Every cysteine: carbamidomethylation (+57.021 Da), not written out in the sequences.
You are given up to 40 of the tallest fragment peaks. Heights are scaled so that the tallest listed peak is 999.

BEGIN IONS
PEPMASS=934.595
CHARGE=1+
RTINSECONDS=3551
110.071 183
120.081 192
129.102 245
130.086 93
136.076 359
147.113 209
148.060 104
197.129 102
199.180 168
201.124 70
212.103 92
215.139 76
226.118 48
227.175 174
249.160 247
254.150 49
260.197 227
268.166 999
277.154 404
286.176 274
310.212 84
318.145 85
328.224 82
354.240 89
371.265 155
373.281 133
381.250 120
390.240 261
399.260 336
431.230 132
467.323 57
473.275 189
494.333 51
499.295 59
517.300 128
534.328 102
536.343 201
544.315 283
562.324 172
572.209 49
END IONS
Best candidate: ATLLYLLK (0.99)
Modified residues: none | Monoisotopic mass: 933.5899 Da | Cleavages seen: 5 of 7 | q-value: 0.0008 | Protein match: Rho GTPase-activating protein 45 (Arhgap45, Q3TBD2) | Location: 901-908 | Organism: Mus musculus | Stretches of unproven order: A1-L3
Fragment ions:
- 136.076: imm Y
- 399.260: b4
- 544.315: b5-H2O
- 286.176: b3
- 390.240: internal LLY
- 129.102: y1-H2O
- 260.197: y2
- 147.113: y1
- 536.343: y4
- 562.324: b5
- 371.265: a4
- 373.281: y3
- 381.250: b4-H2O
- 534.328: a5
- 310.212: internal TLL-H2O
- 328.224: internal TLL

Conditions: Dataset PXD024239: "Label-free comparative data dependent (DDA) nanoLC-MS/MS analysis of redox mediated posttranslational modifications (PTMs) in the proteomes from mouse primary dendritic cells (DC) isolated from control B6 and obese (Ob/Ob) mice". The analysed material came from Mus musculus. The study asks whether obesity and type 2 diabetes-like metabolic conditions increase glycation, glycoxidation and carbonylation of proteins in antigen presenting cells. Dendritic cells were isolated from leptin-deficient Ob/Ob mice and age-matched C57BL/6 controls in biological triplicates, and label-free bottom-up proteomics mapped redox-mediated post-translational modifications. Splenic dendritic cells (Flt3-L expanded) lysed; reduced (TCEP), alkylated (iodoacetamide), digested with Lys-C, trypsin and Glu-C; C18 desalted. Easy nLC 1000, 120 min gradient, Q Exactive HF positive DDA top15 HCD; technical duplicates. The enzyme used for digestion was trypsin. The mass spectrometer used for acquisition was Q Exactive HF.